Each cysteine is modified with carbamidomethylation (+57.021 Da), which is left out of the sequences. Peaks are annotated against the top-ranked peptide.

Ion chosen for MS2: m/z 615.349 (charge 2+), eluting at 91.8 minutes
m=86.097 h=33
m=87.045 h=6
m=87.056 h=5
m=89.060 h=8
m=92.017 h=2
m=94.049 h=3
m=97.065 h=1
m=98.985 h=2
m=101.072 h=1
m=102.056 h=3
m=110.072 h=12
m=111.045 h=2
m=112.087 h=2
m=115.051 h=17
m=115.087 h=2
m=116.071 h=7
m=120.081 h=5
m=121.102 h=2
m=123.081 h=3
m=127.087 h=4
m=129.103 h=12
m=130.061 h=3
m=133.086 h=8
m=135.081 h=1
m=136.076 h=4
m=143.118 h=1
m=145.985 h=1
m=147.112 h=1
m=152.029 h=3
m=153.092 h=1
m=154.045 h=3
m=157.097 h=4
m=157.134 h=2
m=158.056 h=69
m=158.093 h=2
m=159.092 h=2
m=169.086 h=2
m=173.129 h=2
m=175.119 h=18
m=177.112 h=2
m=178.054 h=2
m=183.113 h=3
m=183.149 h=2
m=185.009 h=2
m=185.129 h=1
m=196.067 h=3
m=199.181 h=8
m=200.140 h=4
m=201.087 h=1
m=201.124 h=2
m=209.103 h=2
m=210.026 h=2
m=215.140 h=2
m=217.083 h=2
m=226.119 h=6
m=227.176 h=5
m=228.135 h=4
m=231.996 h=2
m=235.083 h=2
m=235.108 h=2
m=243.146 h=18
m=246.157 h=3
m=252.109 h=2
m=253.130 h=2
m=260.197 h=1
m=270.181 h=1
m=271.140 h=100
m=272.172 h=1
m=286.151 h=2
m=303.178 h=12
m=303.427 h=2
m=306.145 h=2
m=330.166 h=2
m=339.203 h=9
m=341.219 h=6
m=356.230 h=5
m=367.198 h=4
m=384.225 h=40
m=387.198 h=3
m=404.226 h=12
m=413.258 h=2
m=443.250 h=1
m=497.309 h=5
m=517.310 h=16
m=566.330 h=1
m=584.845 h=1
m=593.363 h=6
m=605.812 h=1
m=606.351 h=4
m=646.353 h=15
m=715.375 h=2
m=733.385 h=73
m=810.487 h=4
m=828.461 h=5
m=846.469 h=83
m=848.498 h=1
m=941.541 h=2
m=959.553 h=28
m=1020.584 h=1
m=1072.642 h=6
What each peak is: 175.119 (y1 +R), 246.157 (y2 +A), 303.178 (y3 +G), 404.226 (y4 +T), 517.310 (y5 +L), 646.353 (y6 +E), 733.385 (y7 +S), 367.198 (y7++), 846.469 (y8 +L), 959.553 (y9 +L), 1072.642 (y10 +L), 158.056 (b1 +[Carbamyl]-N), 271.140 (b2 +L), 384.225 (b3 +L), 497.309 (b4 +L), 158.093 (y1-NH3), 286.151 (y3-NH3), 387.198 (y4-NH3), 715.375 (y7-H2O), 828.461 (y8-H2O), 941.541 (y9-H2O), 253.130 (b2-H2O), 566.330 (b5-H2O), 130.061 (a1), 243.146 (a2), 356.230 (a3), 173.129 (int LS-CO), 183.113 (int LS-H2O), 199.181 (int LL-CO), 201.124 (int LS), 215.140 (int LT), 217.083 (int SE), 227.176 (int LL), 330.166 (int LSE), 443.250 (int LLSE), 86.097 (imm(L/I)), 87.056 (imm(N)), 102.056 (imm(E)), 112.087 (imm(R-NH3))
Putative peptide: [Carbamyl]-NLLLSELTGAR (90%)
Modified residues: carbamylation on the N-terminus
Molecular formula: C52H92N16O18
Backbone bonds with an ion: 10 of 10
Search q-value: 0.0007
Protein's organism: Candidatus Nitrospira

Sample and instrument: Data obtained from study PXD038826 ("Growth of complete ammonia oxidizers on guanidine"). Derived from Candidatus Nitrospira inopinata. The proteins underwent trypsin digestion. MS2 spectra: HCD, acquired on Q Exactive HF.